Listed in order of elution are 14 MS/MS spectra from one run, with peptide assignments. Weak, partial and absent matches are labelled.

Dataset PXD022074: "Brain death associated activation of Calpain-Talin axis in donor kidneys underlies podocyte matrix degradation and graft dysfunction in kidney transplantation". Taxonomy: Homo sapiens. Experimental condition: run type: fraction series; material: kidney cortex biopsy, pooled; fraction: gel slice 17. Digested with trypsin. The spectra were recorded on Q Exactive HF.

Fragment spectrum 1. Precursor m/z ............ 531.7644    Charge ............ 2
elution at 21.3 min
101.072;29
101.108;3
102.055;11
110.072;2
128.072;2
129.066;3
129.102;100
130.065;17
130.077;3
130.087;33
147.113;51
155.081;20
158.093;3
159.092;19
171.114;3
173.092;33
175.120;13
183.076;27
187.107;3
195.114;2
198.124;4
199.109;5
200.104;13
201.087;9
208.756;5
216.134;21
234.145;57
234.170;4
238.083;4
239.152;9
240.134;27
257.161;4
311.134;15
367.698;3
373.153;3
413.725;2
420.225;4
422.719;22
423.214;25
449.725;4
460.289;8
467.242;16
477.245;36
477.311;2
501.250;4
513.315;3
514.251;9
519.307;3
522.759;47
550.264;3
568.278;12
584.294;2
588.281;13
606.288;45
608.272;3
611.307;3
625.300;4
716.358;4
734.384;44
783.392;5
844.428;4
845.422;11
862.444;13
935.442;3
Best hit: EAQKEGWSK
Confidence: 99%
Close rivals: nothing close
Theoretical neutral mass: 1061.5142 Da; Cleavages seen: 8 of 8; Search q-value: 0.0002; Source protein: Elongation factor Ts, mitochondrial (TSFM, P43897); Order not fixed by the main ion series: none
Assigned peaks:
imm Q 101.072
imm K 101.108
a1 102.055
y1-H2O 129.102
y1-NH3 130.087
y1 147.113
imm W 159.092
a2 173.092
b2-H2O 183.076
internal AQ 200.104
b2 201.087
y2-H2O 216.134
y2 234.145
internal QK 257.161
b3-H2O 311.134
y6 2+ 367.698
internal EGW 373.153
y3 420.225
y7-H2O 2+ 422.719
y7-NH3 2+ 423.214
y8 2+ 467.242
y4 477.245
precursor-H2O 2+ 522.759
b5-H2O 568.278
y5-H2O 588.281
y5 606.288
b6-H2O 625.300
y6 734.384
y7-H2O 844.428
y7-NH3 845.422
y7 862.444

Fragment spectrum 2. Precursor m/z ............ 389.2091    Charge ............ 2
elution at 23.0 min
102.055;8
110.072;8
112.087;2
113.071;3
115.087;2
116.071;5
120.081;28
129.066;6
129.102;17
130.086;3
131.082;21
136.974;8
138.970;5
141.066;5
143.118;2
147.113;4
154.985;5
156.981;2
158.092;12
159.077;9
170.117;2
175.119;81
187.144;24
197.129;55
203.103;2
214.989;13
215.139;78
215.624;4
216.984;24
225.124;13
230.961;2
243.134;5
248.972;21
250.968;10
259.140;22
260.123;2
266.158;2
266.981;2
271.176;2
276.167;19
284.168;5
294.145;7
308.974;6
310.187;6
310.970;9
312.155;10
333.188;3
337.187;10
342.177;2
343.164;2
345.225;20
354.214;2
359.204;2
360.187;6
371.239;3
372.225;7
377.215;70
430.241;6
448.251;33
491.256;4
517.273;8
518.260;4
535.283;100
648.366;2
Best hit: ELSATTR
Confidence: 99%
Close rivals: nothing close
Theoretical neutral mass: 776.4028 Da; Cleavages seen: 6 of 6; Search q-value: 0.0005; Source protein: Solute carrier family 35 member F6 (SLC35F6, Q8N357); Order not fixed by the main ion series: none
Assigned peaks:
a1 102.055
imm R-NH3 112.087
internal SA-CO 131.082
internal SA-H2O 141.066
y1-NH3 158.092
internal SA 159.077
y1 175.119
internal TT 203.103
a2 215.139
y4-H2O 2+ 215.624
b2-H2O 225.124
b2 243.134
y2-NH3 259.140
internal SAT 260.123
y2 276.167
b3-H2O 312.155
y3-H2O 359.204
y3-NH3 360.187
y3 377.215
y4-H2O 430.241
y4 448.251
y5-H2O 517.273
y5-NH3 518.260
y5 535.283
y6 648.366

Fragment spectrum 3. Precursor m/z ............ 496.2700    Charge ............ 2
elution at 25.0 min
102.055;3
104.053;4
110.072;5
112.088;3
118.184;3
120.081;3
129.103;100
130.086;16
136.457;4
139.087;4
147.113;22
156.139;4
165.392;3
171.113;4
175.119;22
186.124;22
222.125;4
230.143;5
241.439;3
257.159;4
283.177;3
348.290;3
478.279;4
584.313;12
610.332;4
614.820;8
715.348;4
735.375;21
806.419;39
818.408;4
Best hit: GKAGAEGFVR
Confidence: 90%
Close rivals: nothing close
Theoretical neutral mass: 990.5247 Da; Cleavages seen: 4 of 9; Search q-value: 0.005; Source protein: Protein HTATIP2 (HTATIP2, Q9BUP3); Order not fixed by the main ion series: G1-K2, G4-E6, G7-V9
Assigned peaks:
imm E 102.055
imm R-NH3 112.088
imm F 120.081
y1 175.119
b2 186.124
b3 257.159
y4 478.279
y7 735.375
y8 806.419

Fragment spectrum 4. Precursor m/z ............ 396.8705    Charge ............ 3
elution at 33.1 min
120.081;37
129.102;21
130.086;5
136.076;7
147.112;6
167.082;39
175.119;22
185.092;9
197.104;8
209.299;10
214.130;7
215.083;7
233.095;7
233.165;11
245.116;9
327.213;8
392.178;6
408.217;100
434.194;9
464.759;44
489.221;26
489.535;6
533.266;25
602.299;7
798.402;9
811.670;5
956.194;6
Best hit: EMIGRIPC(cam)GR
Confidence: 99%
Close rivals: nothing close
Theoretical neutral mass: 1187.5903 Da; Cleavages seen: 6 of 9; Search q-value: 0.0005; Source protein: 2,4-dienoyl-CoA reductase [(3E)-enoyl-CoA-producing], mitochondrial (DECR1, Q16698); Order not fixed by the main ion series: E1-M2, G4-R5, C8-G9
Assigned peaks:
y1 175.119
y2-H2O 214.130
a2 233.095
y4 2+ 245.116
internal IGR 327.213
y3 392.178
y7 2+ 408.217
y8 2+ 464.759
y4 489.221
y5 602.299
y7-NH3 798.402

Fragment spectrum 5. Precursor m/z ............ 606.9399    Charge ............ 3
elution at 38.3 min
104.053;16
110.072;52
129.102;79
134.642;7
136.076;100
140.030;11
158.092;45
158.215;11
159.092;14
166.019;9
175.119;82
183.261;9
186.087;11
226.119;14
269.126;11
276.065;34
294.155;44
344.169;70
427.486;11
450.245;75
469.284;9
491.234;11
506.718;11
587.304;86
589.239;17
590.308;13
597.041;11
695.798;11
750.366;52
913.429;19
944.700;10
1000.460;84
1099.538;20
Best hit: NAKDC(cam)MVSYYHFQR
Confidence: 99%
Close rivals: nothing close
Theoretical neutral mass: 1817.7978 Da; Cleavages seen: 10 of 13; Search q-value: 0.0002; Source protein: Sulfotransferase 1C2 (SULT1C2, O00338); Order not fixed by the main ion series: N1-A2, K3-D4, F12-Q13
Assigned peaks:
imm M 104.053
imm H 110.072
imm Y 136.076
a2 158.092
y1 175.119
b2 186.087
internal DC(cam) 276.065
y4 2+ 294.155
y3 450.245
y4 587.304
b5 589.239
y10 2+ 695.798
y5 750.366
y6 913.429
y7 1000.460
y8 1099.538

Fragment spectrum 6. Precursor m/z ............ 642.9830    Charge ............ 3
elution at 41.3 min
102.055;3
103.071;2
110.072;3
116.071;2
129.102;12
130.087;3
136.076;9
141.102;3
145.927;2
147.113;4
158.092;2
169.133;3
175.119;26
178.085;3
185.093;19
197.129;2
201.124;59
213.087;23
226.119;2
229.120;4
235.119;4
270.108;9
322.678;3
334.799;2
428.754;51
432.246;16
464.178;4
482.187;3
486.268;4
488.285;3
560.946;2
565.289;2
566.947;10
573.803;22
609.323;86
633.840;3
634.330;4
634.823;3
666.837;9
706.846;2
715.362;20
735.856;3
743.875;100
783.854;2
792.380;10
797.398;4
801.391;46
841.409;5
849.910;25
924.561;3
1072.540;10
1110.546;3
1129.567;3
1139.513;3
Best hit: DLPDGPDAPADRQQYLR
Confidence: 99%
Close rivals: nothing close
Theoretical neutral mass: 1925.9232 Da; Cleavages seen: 9 of 16; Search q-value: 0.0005; Source protein: Synaptosomal-associated protein 29 (SNAP29, O95721); Order not fixed by the main ion series: D1-L2, P9-D11, R12-L16
Assigned peaks:
imm Y 136.076
y1-NH3 158.092
y1 175.119
internal PD-CO 185.093
a2 201.124
internal PD 213.087
b2 229.120
internal PDG 270.108
y6 2+ 432.246
internal PDGPD 482.187
y9-NH3 2+ 565.289
y15 3+ 566.947
y9 2+ 573.803
y10 2+ 609.323
y11 2+ 666.837
y12-NH3 2+ 706.846
y12 2+ 715.362
y13 2+ 743.875
y14-H2O 2+ 792.380
y14 2+ 801.391
y15-NH3 2+ 841.409
y15 2+ 849.910
y9-NH3 1129.567

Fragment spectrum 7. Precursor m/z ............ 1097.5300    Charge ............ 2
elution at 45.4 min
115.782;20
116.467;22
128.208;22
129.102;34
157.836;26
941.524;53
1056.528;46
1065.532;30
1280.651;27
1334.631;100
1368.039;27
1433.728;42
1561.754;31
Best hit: EVEKM(ox)GAVFMDAPVSGGVGAAR
Confidence: 60%
Close rivals: nothing close
Assigned peaks:
y12 1056.528
y14 1334.631
y17 1561.754

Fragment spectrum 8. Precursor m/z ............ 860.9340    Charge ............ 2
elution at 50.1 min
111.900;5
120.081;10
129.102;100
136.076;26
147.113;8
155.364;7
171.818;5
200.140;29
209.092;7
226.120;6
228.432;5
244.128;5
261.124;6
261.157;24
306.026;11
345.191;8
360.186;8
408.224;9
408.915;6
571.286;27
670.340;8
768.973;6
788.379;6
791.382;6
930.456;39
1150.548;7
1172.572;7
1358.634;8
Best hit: AKYGELEPYVYFNK
Confidence: 90%
Close rivals: nothing close
Theoretical neutral mass: 1719.8508 Da; Cleavages seen: 6 of 13; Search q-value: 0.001; Source protein: Sideroflexin-2 (SFXN2, Q96NB2); Order not fixed by the main ion series: A1-K2, Y3-E7, P8-V10
Assigned peaks:
imm F 120.081
y1-H2O 129.102
imm Y 136.076
y1 147.113
b2 200.140
y2-NH3 244.128
internal PY 261.124
y2 261.157
b3-H2O 345.191
y3 408.224
y4 571.286
b7 791.382
y7 930.456

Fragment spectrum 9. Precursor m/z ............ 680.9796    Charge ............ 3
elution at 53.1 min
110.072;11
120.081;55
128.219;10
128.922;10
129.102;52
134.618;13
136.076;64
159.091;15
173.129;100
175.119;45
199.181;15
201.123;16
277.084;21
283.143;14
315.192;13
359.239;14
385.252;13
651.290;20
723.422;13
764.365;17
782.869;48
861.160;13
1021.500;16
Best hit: SIM(ox)EPMSLDAWLDSHHR
Confidence: 90%
Close rivals: nothing close
Theoretical neutral mass: 2039.9193 Da; Cleavages seen: 6 of 16; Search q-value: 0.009; Source protein: 3-hydroxyanthranilate 3,4-dioxygenase (HAAO, P46952); Order not fixed by the main ion series: S1-I2, M3-E4, P5-D9, A10-W11, D13-H16
Assigned peaks:
imm H 110.072
imm W 159.091
a2 173.129
y1 175.119
b2 201.123
internal M(ox)E 277.084
y5 651.290
y6 764.365
y13 2+ 782.869
y8 1021.500

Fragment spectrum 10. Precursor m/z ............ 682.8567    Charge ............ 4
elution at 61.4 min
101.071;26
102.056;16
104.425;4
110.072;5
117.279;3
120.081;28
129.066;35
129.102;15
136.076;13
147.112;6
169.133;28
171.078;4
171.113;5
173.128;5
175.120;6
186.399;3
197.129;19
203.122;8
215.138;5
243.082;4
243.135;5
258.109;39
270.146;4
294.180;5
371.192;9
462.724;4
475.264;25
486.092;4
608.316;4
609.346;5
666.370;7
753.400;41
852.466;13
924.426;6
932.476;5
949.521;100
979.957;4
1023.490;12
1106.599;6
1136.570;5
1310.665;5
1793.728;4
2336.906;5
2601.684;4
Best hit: GAEIVADTFRDFAVSTVPVSGPSHLR
Confidence: 90%
Close rivals: nothing close
Theoretical neutral mass: 2727.3980 Da; Cleavages seen: 9 of 25; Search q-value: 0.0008; Source protein: Putative hydrolase DDAH2 (DDAH2, O95865); Order not fixed by the main ion series: G1-A2, V5-V17, P22-L25
Assigned peaks:
a2 101.071
imm E 102.056
imm H 110.072
imm F 120.081
b2 129.066
internal VP-CO 169.133
internal VA 171.113
y1 175.120
internal VP 197.129
internal EI-CO 215.138
internal EI 243.135
b3 258.109
b4 371.192
y9 2+ 475.264
y5 609.346
y6 666.370
y7 753.400
y8 852.466
y9 949.521

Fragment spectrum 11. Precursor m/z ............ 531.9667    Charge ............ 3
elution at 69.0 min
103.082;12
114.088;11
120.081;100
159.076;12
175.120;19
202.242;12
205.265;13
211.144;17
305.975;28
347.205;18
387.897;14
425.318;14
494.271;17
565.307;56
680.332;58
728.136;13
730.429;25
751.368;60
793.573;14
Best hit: MKLPIFIADAFTAR
Confidence: 99%
Close rivals: nothing close
Theoretical neutral mass: 1592.8749 Da; Cleavages seen: 7 of 13; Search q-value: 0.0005; Source protein: Phenazine biosynthesis-like domain-containing protein (PBLD, P30039); Order not fixed by the main ion series: M1-F6, T12-A13
Assigned peaks:
imm F 120.081
y1 175.120
internal LP 211.144
y3 347.205
y4 494.271
y5 565.307
y6 680.332
b6 730.429
y7 751.368

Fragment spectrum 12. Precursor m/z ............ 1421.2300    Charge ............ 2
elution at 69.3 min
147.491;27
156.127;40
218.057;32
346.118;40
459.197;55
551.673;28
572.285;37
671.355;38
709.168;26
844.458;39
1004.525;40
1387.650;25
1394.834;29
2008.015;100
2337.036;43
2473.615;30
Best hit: GC(cam)QLLVYPGAFNLTTGPAHWELLQR
Confidence: 90%
Close rivals: nothing close
Theoretical neutral mass: 2840.4432 Da; Cleavages seen: 7 of 24; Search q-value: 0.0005; Source protein: Omega-amidase NIT2 (NIT2, Q9NQR4); Order not fixed by the main ion series: G1-C2, P8-H19, W20-R25
Assigned peaks:
b2 218.057
b3 346.118
b4 459.197
b5 572.285
b6 671.355
y6 844.458
y18 2+ 1004.525
y18 2008.015

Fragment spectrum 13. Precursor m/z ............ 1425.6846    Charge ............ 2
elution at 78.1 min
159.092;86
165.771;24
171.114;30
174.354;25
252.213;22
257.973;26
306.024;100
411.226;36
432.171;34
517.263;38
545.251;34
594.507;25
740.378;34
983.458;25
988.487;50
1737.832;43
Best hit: GMWGLVNNAGISTFGEVEFTSLETYK
Confidence: 60%
Close rivals: nothing close
Assigned peaks:
imm W 159.092
internal GL 171.114
y3 411.226
b4 432.171
b5 545.251
y6 740.378
b10-NH3 983.458
y8 988.487
y15 1737.832

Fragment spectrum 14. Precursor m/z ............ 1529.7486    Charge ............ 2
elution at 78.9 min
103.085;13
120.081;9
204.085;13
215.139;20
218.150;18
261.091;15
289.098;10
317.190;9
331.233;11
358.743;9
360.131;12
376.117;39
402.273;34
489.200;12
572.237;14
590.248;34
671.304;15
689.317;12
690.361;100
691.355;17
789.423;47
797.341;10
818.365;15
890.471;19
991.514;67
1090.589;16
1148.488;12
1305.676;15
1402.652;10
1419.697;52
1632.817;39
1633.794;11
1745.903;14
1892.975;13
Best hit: TLMEDVENSFFLNVNSQVTTVC(cam)QALAK
Confidence: 99%
Close rivals: nothing close
Theoretical neutral mass: 3057.4787 Da; Cleavages seen: 16 of 26; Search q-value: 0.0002; Source protein: Palmitoyl-protein thioesterase 1 (PPT1, P50897); Order not fixed by the main ion series: T1-L2, M3-D5, N8-F10, N13-N15, S16-Q17, C22-Q23, A26-K27
Assigned peaks:
imm F 120.081
b2 215.139
y2 218.150
internal ME 261.091
internal C(cam)Q 289.098
y3 331.233
internal C(cam)QA 360.131
internal MED 376.117
y4 402.273
internal LMED 489.200
b5-H2O 572.237
b5 590.248
b6-H2O 671.304
b6 689.317
y6 690.361
y7 789.423
b7 818.365
y8 890.471
y9 991.514
y10 1090.589
b10-H2O 1148.488
y12 1305.676
y15 1632.817
y16 1745.903
y17 1892.975